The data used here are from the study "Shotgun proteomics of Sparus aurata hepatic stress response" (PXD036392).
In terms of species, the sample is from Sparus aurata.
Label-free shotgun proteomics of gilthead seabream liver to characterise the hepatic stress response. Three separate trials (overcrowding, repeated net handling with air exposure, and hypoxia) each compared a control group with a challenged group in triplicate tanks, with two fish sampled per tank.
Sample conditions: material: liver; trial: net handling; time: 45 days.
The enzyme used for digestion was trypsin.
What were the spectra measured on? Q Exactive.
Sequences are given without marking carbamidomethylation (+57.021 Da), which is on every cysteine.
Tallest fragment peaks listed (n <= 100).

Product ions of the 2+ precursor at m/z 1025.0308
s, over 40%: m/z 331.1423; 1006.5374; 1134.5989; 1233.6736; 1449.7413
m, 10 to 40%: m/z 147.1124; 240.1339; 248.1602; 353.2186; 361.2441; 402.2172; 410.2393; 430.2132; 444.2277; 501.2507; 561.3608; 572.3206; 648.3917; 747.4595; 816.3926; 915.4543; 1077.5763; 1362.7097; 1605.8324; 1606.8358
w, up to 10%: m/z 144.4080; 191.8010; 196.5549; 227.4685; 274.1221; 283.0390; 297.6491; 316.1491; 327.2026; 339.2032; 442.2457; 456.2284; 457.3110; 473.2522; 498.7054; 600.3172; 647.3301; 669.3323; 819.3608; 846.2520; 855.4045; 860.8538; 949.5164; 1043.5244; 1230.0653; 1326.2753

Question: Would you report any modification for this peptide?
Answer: Modifications to report: none.

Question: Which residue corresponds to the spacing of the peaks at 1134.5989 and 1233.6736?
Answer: A difference of 99.0747 is observed; it matches valine (V), residue mass 99.0684.

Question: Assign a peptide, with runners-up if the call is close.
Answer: VACLGVSEVGAGSDVSSIITK (0.99)

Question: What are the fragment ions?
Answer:
y12 1134.5989
y15 1449.7413
b3 331.1423
y10 1006.5374
y13 1233.6736
b5 501.2507
y11 1077.5763
y17+i 1606.8358
y14 1362.7097
y17 1605.8324
y7 747.4595
y3 361.2441
internal-CLGV 430.2132
y6 648.3917
b8 816.3926
a6 572.3206
y2 248.1602
y1 147.1124
b9 915.4543
b4 444.2277
y5 561.3608
y9 949.5164
b11 1043.5244
a5 473.2522
b6 600.3172
internal-VSE 316.1491
internal-CL 274.1221
b7-18 669.3323

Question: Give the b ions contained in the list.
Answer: b3, b4, b5, b6, b8, b9 and b11.